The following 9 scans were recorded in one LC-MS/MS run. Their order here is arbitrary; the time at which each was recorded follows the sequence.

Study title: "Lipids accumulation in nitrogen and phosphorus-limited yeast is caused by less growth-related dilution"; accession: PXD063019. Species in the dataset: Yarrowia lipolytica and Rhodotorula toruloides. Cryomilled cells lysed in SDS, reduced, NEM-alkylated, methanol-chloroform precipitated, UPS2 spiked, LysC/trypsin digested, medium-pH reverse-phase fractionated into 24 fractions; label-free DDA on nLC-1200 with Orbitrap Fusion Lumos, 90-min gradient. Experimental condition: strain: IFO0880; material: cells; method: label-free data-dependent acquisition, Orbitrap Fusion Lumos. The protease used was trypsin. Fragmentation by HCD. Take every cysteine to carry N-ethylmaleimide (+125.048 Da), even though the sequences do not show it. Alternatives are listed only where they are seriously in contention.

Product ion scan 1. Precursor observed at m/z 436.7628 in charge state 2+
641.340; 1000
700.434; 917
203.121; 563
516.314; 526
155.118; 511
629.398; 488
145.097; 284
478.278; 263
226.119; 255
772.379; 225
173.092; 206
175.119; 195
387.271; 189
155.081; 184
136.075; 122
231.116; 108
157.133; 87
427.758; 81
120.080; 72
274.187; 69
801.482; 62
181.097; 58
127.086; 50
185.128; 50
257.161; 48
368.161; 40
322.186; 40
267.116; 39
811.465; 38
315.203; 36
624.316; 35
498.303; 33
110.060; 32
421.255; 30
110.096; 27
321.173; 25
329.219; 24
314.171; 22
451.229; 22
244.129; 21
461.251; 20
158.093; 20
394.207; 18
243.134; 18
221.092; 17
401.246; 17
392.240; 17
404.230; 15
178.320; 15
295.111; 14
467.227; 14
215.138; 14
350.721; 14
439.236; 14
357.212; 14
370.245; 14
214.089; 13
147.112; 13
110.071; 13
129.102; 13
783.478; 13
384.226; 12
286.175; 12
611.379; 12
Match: ATALELVR
How sure: 99%
Peak annotations:
* 175.12 = y1
* 274.19 = y2
* 387.27 = y3
* 516.31 = y4
* 629.40 = y5
* 315.20 = y5++
* 700.43 = y6
* 350.72 = y6++
* 801.48 = y7
* 401.25 = y7++
* 173.09 = b2
* 244.13 = b3
* 357.21 = b4
* 158.09 = y1-NH3
* 257.16 = y2-NH3
* 370.25 = y3-NH3
* 498.30 = y4-H2O
* 783.48 = y7-H2O
* 392.24 = y7-H2O++
* 155.08 = b2-H2O
* 226.12 = b3-H2O
* 145.10 = a2
* 329.22 = a4
* 427.76 = precursor-H2O++
* 157.13 = internal AL-CO
* 185.13 = internal AL
* 215.14 = internal LE-CO
* 243.13 = internal LE
* 286.18 = internal TAL
* 314.17 = internal ALE
Retention time: 47.3 min

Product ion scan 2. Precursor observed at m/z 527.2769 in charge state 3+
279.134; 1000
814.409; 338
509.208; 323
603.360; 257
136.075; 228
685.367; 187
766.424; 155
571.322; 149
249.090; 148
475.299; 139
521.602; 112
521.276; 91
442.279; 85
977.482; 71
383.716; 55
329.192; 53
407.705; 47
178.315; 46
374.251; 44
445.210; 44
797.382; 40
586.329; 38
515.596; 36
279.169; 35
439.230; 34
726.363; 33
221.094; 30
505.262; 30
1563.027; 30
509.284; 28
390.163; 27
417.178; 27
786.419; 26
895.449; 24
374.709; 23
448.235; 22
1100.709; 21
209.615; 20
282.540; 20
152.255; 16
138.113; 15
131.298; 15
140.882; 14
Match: RATIENEYQTARK
How sure: 99%
Peak annotations:
* 374.25 = y3
* 475.30 = y4
* 603.36 = y5
* 766.42 = y6
* 383.72 = y6++
* 448.24 = y7++
* 505.26 = y8++
* 329.19 = b3
* 442.28 = b4
* 571.32 = b5
* 685.37 = b6
* 814.41 = b7
* 407.71 = b7++
* 977.48 = b8
* 586.33 = y5-NH3
* 374.71 = y6-H2O++
* 439.23 = y7-H2O++
* 797.38 = b7-NH3
* 521.28 = precursor-H2O+++
* 521.60 = precursor-NH3+++
* 136.08 = Y immonium
Retention time: 19.2 min

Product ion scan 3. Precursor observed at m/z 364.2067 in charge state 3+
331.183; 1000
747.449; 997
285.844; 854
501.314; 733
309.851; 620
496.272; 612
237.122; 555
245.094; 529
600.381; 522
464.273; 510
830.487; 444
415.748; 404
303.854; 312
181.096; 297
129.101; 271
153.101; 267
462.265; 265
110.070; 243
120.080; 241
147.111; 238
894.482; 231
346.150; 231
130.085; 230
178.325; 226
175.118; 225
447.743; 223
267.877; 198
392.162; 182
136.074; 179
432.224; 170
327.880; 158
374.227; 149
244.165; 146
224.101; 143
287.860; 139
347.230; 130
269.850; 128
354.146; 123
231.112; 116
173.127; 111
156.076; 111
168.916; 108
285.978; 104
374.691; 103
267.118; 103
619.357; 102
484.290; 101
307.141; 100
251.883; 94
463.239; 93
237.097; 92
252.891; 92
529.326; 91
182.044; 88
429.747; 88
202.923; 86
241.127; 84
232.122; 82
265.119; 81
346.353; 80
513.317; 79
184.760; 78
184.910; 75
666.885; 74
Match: VPM[+15.9949]FVTRPK
How sure: 99%
Peak annotations:
* 147.11 = y1
* 244.17 = y2
* 501.31 = y4
* 600.38 = y5
* 747.45 = y6
* 374.23 = y6++
* 894.48 = y7
* 447.74 = y7++
* 496.27 = y8++
* 331.18 = y8+++
* 129.10 = y1-H2O
* 130.09 = y1-NH3
* 484.29 = y4-NH3
* 830.49 = y7-CH4SO
* 415.75 = y7-CH4SO++
* 464.27 = y8-CH4SO++
* 392.16 = internal PM[+15.9949]F
* 120.08 = F immonium
Retention time: 32.4 min

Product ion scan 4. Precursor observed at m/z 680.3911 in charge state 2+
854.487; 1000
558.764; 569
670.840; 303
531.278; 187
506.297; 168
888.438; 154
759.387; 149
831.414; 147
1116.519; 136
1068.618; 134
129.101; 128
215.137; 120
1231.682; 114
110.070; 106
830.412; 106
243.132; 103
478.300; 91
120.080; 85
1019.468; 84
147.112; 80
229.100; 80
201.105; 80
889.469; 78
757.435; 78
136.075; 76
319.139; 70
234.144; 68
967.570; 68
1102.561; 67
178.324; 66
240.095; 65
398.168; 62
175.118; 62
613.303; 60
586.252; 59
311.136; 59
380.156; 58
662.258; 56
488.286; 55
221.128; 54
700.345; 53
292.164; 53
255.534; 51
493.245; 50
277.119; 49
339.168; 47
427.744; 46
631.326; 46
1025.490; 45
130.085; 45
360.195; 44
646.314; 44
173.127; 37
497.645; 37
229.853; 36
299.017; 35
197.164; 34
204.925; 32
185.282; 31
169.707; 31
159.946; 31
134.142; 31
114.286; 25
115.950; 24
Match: KYTIPPPQLFR
How sure: 99%
Peak annotations:
* 175.12 = y1
* 757.44 = y6
* 854.49 = y7
* 427.74 = y7++
* 967.57 = y8
* 1068.62 = y9
* 1231.68 = y10
* 292.16 = b2
* 506.30 = b4
* 488.29 = b4-H2O
* 478.30 = a4
* 120.08 = F immonium
* 136.08 = Y immonium
Retention time: 57.6 min

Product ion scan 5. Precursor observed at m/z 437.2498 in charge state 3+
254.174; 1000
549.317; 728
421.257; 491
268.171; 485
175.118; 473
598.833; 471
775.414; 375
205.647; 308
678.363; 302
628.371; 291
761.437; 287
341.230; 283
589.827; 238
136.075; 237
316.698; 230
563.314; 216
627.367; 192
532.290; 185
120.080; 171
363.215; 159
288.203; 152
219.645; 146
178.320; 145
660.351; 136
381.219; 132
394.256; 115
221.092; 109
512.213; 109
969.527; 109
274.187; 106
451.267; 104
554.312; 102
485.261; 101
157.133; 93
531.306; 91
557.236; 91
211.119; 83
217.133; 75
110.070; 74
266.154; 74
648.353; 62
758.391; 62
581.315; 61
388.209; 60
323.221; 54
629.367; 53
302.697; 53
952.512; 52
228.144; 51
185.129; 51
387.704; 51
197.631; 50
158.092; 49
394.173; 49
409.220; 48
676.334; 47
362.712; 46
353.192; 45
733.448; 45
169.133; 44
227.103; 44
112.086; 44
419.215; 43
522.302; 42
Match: LARPPPEQFVR
How sure: 99%
Peak annotations:
* 175.12 = y1
* 274.19 = y2
* 421.26 = y3
* 549.32 = y4
* 678.36 = y5
* 775.41 = y6
* 388.21 = y6++
* 969.53 = y8
* 485.26 = y8++
* 563.31 = y9++
* 598.83 = y10++
* 185.13 = b2
* 341.23 = b3
* 219.65 = b4++
* 268.17 = b5++
* 316.70 = b6++
* 761.44 = b7
* 381.22 = b7++
* 158.09 = y1-NH3
* 531.31 = y4-H2O
* 532.29 = y4-NH3
* 660.35 = y5-H2O
* 758.39 = y6-NH3
* 554.31 = y9-H2O++
* 589.83 = y10-H2O++
* 323.22 = b3-H2O
* 157.13 = a2
* 227.10 = internal PE
* 228.14 = internal AR
* 112.09 = R-NH3 immonium
* 120.08 = F immonium
Retention time: 36.4 min

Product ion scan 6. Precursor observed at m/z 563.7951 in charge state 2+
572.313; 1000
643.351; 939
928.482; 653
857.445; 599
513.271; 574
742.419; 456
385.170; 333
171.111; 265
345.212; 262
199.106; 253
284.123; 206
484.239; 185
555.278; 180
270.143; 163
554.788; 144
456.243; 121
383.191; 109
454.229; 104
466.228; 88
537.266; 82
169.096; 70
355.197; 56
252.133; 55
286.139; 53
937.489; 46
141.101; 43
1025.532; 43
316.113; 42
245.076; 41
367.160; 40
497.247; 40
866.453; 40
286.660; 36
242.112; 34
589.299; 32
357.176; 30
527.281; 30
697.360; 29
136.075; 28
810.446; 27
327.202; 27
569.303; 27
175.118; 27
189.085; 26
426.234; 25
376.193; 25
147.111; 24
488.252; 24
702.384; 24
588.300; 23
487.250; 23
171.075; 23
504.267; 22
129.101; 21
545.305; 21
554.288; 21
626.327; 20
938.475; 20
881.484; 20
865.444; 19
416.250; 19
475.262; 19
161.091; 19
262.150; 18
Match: TPADVAPVNSR
How sure: 99%
Peak annotations:
* 175.12 = y1
* 262.15 = y2
* 376.19 = y3
* 475.26 = y4
* 572.31 = y5
* 286.66 = y5++
* 643.35 = y6
* 742.42 = y7
* 857.45 = y8
* 928.48 = y9
* 1025.53 = y10
* 513.27 = y10++
* 199.11 = b2
* 270.14 = b3
* 385.17 = b4
* 484.24 = b5
* 555.28 = b6
* 865.44 = b9
* 626.33 = y6-NH3
* 504.27 = y10-H2O++
* 252.13 = b3-H2O
* 367.16 = b4-H2O
* 466.23 = b5-H2O
* 537.27 = b6-H2O
* 171.11 = a2
* 357.18 = a4
* 456.24 = a5
* 527.28 = a6
* 554.79 = precursor-H2O++
* 141.10 = internal PA-CO
* 169.10 = internal PA
* 284.12 = internal PAD
* 286.14 = internal ADV
* 383.19 = internal PADV
* 454.23 = internal PADVA
Retention time: 26.9 min

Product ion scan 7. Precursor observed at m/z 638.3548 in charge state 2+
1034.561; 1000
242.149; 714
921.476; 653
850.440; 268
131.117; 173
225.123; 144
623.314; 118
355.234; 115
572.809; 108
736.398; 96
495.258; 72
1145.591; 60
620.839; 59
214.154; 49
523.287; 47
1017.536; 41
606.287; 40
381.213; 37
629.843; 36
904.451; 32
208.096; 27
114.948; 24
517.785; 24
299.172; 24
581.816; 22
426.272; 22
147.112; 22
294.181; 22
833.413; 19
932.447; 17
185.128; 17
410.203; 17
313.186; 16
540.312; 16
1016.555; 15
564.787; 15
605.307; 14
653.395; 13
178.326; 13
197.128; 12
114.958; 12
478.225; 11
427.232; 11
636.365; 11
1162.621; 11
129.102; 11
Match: LQIANLQNSFK
How sure: 99%
Peak annotations:
* 147.11 = y1
* 294.18 = y2
* 381.21 = y3
* 495.26 = y4
* 623.31 = y5
* 736.40 = y6
* 850.44 = y7
* 921.48 = y8
* 1034.56 = y9
* 517.79 = y9++
* 1162.62 = y10
* 581.82 = y10++
* 242.15 = b2
* 355.23 = b3
* 426.27 = b4
* 540.31 = b5
* 653.40 = b6
* 129.10 = y1-H2O
* 478.23 = y4-NH3
* 605.31 = y5-H2O
* 606.29 = y5-NH3
* 833.41 = y7-NH3
* 904.45 = y8-NH3
* 1016.56 = y9-H2O
* 1017.54 = y9-NH3
* 1145.59 = y10-NH3
* 572.81 = y10-H2O++
* 225.12 = b2-NH3
* 523.29 = b5-NH3
* 636.37 = b6-NH3
* 214.15 = a2
* 629.84 = precursor-NH3++
* 185.13 = internal IA
* 299.17 = internal IAN
* 313.19 = internal QIA
* 427.23 = internal QIAN
Retention time: 60.7 min

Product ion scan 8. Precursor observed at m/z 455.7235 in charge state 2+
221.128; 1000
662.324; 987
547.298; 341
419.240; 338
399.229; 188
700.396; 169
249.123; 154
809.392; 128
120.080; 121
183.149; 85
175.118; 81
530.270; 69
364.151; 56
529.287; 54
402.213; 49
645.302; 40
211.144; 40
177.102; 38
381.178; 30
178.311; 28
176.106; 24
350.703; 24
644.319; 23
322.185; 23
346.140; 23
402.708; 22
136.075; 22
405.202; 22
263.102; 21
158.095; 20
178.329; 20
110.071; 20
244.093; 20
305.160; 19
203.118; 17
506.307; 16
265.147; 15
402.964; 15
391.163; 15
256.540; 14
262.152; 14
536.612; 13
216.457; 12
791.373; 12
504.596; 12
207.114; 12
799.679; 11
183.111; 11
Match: TFDQPFR
How sure: 99%
Peak annotations:
* 175.12 = y1
* 322.19 = y2
* 419.24 = y3
* 547.30 = y4
* 662.32 = y5
* 809.39 = y6
* 405.20 = y6++
* 249.12 = b2
* 364.15 = b3
* 158.10 = y1-NH3
* 305.16 = y2-NH3
* 402.21 = y3-NH3
* 529.29 = y4-H2O
* 530.27 = y4-NH3
* 644.32 = y5-H2O
* 645.30 = y5-NH3
* 346.14 = b3-H2O
* 221.13 = a2
* 244.09 = internal DQ
* 263.10 = internal FD
* 391.16 = internal FDQ
* 120.08 = F immonium
Retention time: 41.5 min

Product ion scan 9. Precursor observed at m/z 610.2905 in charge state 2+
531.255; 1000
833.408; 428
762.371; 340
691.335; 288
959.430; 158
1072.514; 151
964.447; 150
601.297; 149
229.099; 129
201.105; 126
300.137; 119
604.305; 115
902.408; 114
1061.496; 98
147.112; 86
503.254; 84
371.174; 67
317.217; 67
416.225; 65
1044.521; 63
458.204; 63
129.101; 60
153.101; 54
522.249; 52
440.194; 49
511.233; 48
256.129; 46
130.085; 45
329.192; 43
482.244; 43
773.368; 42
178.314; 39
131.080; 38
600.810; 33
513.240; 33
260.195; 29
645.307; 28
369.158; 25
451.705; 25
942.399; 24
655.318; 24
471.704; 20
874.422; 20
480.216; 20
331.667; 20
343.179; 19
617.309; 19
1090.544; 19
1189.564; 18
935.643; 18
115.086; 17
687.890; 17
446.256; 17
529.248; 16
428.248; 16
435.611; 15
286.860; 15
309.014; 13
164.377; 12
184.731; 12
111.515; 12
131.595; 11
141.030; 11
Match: SAPMAASTSSPGR
How sure: 99%
Peak annotations:
* 329.19 = y3
* 416.23 = y4
* 503.25 = y5
* 604.31 = y6
* 691.34 = y7
* 762.37 = y8
* 833.41 = y9
* 964.45 = y10
* 1061.50 = y11
* 531.26 = y11++
* 256.13 = b3
* 458.20 = b5
* 529.25 = b6
* 522.25 = y11-H2O++
* 369.16 = b4-H2O
* 440.19 = b5-H2O
* 511.23 = b6-H2O
* 131.08 = a2
* 201.11 = internal PM-CO
* 229.10 = internal PM
* 300.14 = internal APM
* 371.17 = internal APMA
Another precursor seems to contribute: RGGPNYQEGLK/2 at m/z 609.81, with y1 147.11, y2 260.20, y3 317.22, b5 482.24, b6 645.31, b7 773.37, b8 902.41, b9 959.43, b10 1072.51
Retention time: 20.9 min